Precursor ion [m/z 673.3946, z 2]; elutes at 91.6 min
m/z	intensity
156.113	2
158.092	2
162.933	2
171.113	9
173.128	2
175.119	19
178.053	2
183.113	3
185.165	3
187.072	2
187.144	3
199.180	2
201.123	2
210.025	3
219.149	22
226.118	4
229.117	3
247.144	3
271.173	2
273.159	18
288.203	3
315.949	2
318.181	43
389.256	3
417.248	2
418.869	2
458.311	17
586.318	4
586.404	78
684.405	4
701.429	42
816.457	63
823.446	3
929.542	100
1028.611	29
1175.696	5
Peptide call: GLFVIDDKGILR, 99%
Mods: none
Chemical formula: C62H104N16O17
Calculated monoisotopic mass: 1344.7765 Da
Mass error: -1.4 ppm
Intensity explained: 88%
Cleavages seen: 9 of 11
Stretches of unproven order: G1-L2, G9-I10
Fragment matches: 158.092 y(1)-NH3, 171.113 b(2), 175.119 y(1), 201.123 internal ID-CO, 219.149 internal FV-CO, 229.117 internal ID, 247.144 internal FV, 271.173 y(2)-NH3, 288.203 y(2), 318.181 b(3), 389.256 a(4), 417.248 b(4), 458.311 y(4), 586.404 y(5), 684.405 y(6)-NH3, 701.429 y(6), 816.457 y(7), 929.542 y(8), 1028.611 y(9)

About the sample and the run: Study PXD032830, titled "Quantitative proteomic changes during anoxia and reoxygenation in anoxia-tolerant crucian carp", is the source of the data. Sample conditions: organism: Carassius carassius. The digesting enzyme was trypsin. Analysis was carried out on Q Exactive.